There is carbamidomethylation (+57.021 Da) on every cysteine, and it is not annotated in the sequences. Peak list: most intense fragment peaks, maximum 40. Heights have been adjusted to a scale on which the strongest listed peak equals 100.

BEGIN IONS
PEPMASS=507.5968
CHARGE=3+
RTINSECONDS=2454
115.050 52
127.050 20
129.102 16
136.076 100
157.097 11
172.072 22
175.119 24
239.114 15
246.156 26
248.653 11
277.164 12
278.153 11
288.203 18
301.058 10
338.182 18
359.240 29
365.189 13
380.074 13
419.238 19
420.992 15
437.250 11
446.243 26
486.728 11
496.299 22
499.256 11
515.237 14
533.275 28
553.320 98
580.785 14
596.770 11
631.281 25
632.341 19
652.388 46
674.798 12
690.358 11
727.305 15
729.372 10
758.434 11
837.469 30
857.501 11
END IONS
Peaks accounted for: y1-H2O at 129.102, immonium Y at 136.076, b2 at 239.114, y2 at 278.153, b3 at 338.182, b4-H2O at 419.238, b4 at 437.250, y4 at 446.243, y5 at 533.275, y6 at 632.341
Match: THVVTTSYVSPAMK, probability 0.99
PTMs: none; Mass error: -1.2 ppm; Bonds covered: 7 of 13; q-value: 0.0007; Protein: Saccharopine dehydrogenase (A0A0F7SZ29); Residues: 403-416; Measured neutral mass: 1519.769 Da

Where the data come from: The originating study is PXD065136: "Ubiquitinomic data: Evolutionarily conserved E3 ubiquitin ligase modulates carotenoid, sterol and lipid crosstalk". This sample is of Phaffia rhodozyma origin. Recorded for this sample: strain: CBS 6938; material: cells; time: 12 h culture; extract: K-ε-GG ubiquitin remnant peptide enrichment. Proteins were proteolysed with trypsin. The peptide ions were fragmented by HCD; the mass spectrometer was Q Exactive HF-X.